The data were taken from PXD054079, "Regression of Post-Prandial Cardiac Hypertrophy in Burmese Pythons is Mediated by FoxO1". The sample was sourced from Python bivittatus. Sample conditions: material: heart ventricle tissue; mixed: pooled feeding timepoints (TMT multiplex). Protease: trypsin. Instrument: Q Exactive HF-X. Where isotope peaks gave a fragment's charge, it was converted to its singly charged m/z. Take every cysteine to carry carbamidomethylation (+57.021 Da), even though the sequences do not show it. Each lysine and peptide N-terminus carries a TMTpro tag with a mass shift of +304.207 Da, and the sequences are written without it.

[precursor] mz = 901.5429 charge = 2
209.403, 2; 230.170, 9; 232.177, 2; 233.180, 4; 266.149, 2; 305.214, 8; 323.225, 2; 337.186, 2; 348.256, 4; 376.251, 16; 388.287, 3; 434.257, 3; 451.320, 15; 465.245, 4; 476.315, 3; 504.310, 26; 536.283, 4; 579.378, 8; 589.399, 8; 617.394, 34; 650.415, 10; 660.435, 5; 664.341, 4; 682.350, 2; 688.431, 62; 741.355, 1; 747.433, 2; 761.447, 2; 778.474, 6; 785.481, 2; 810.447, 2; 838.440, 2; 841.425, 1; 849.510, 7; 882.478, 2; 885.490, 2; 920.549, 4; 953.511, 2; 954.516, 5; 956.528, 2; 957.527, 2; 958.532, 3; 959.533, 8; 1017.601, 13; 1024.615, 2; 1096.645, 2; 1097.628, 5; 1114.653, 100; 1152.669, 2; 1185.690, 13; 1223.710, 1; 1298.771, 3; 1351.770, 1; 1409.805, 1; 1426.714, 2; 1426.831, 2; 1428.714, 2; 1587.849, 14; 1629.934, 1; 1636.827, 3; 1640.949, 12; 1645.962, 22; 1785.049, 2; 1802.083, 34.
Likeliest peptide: AQLAPPAAQAQK
Chance of being right: 0.99
Competing matches: n/a
Elemental formula: C68[13C]14H138N18[15N]4O22
Calculated monoisotopic mass: 1801.0707 Da
Precursor mass error: +0.3 ppm
Explained intensity: 77%
Bond coverage: 11 of 11
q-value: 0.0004
Source protein: Deoxyguanosine kinase, mitochondrial (DGUOK, A0A9F2W7U5)
Precursor neutral mass: 1801.071 Da
Order not fixed by the main ion series: none
Fragment matches:
| m/z | ion |
|---|---|
| 266.149 | internal APP |
| 305.214 | whole tag |
| 337.186 | internal APPA |
| 348.256 | a_1 |
| 376.251 | b_1 |
| 451.320 | y_1 |
| 465.245 | internal PPAAQ |
| 476.315 | a_2 |
| 504.310 | b_2 |
| 536.283 | internal PPAAQA |
| 579.378 | y_2 |
| 589.399 | a_3 |
| 617.394 | b_3 |
| 650.415 | y_3 |
| 660.435 | a_4 |
| 688.431 | b_4 |
| 761.447 | y_4-NH3 |
| 778.474 | y_4 |
| 785.481 | b_5 |
| 849.510 | y_5 |
| 920.549 | y_6 |
| 1017.601 | y_7 |
| 1024.615 | b_8 |
| 1097.628 | y_8-NH3 |
| 1114.653 | y_8 |
| 1152.669 | b_9 |
| 1185.690 | y_9 |
| 1223.710 | b_10 |
| 1298.771 | y_10 |
| 1351.770 | b_11 |
| 1409.805 | y_11-NH3 |
| 1426.831 | y_11 |
| 1802.083 | parent |